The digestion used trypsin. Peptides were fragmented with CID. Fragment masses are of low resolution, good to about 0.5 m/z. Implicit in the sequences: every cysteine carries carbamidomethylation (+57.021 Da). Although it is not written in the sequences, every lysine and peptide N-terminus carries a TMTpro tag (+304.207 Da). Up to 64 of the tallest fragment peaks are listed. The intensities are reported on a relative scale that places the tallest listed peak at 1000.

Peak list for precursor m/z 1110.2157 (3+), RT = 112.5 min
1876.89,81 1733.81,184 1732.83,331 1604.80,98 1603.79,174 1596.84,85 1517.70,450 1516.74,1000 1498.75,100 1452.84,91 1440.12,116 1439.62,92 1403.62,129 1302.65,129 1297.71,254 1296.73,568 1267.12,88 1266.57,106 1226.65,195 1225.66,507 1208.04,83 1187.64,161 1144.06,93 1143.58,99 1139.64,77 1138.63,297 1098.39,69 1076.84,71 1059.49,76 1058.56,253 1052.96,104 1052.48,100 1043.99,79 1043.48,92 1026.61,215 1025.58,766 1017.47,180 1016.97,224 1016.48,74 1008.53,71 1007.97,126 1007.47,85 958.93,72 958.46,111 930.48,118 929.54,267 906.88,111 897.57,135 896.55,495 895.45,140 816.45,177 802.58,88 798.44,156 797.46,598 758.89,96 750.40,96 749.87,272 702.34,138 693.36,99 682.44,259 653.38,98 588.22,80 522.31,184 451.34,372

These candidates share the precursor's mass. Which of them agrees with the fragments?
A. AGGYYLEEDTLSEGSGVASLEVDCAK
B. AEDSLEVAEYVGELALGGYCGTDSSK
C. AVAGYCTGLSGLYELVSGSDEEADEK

Option A, AGGYYLEEDTLSEGSGVASLEVDCAK.

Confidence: 99%
Matched peaks: {"451.34": "y1+", "522.31": "y2+", "682.44": "y3+", "797.46": "y4+", "896.55": "y5+", "1025.58": "y6+", "1138.63": "y7+", "1225.66": "y8+", "1296.73": "y9+", "1452.84": "y11+", "1596.84": "y13+", "906.88": "y15++", "653.38": "b4+", "816.45": "b5+", "929.54": "b6+", "1058.56": "b7+", "1187.64": "b8+", "1302.65": "b9+", "1403.62": "b10+", "1516.74": "b11+", "758.89": "b11++", "1603.79": "b12+", "802.58": "b12++", "1732.83": "b13+", "895.45": "b14++", "1876.89": "b15+", "1016.97": "b17++", "1052.96": "b18++", "1266.57": "b22++", "1498.75": "b11-H2O+", "958.46": "b16-H2O++", "1007.97": "b17-H2O++", "1043.48": "b18-H2O++", "1143.58": "b20-H2O++", "1439.62": "b25++ or y24-H2O++", "897.57": "y5+ isotope", "930.48": "b6+ isotope", "1026.61": "y6+ isotope", "1059.49": "b7+ isotope", "1139.64": "y7+ isotope", "1226.65": "y8+ isotope", "1297.71": "y9+ isotope", "1517.70": "b11+ isotope", "1604.80": "b12+ isotope", "1733.81": "b13+ isotope"}